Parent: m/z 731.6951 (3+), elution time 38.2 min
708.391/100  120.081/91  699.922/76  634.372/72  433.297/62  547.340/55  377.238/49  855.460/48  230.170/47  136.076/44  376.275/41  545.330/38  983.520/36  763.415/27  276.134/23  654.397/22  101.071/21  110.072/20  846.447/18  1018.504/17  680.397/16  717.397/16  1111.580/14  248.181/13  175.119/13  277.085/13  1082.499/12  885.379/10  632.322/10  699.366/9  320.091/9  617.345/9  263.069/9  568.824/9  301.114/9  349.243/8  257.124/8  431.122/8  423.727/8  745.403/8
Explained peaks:
376.275  y1
433.297  y2
547.340  y3
634.372  y4
763.415  y5
1082.499  y8
377.238  b1
545.330  b3
708.391  b4
855.460  b5
983.520  b6
1111.580  b7
617.345  y4-NH3
745.403  y5-H2O
846.447  y6-CH4SO
1018.504  y8-CH4SO
349.243  a1
680.397  a4
257.124  internal QQ
263.069  internal DM[Oxidation]
276.134  internal FQ
277.085  internal M[Oxidation]E
301.114  internal QGD
320.091  internal GDM[Oxidation]
101.071  imm(Q)
120.081  imm(F)
136.076  imm(Y)
230.170  cleaved tag
Candidate sequences:
1) [TMT6plex]-FPAYFQQGDM[Oxidation]ESNGK[TMT6plex] 0.99
Modifications: a TMT 6/10/11-plex tag on the N-terminus, oxidation on M10 and a TMT 6/10/11-plex tag on K15
Precursor mass error: +0.9 ppm
Backbone bonds with an ion: 11 of 14
Species: Oceanidesulfovibrio marinus
Observed mass: 2192.063 Da

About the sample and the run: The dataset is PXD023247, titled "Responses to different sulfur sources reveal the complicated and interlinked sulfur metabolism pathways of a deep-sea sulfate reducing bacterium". The sample was taken from Oceanidesulfovibrio marinus. Proteolysis: trypsin. Fragmentation by HCD; spectra measured on Q Exactive Plus.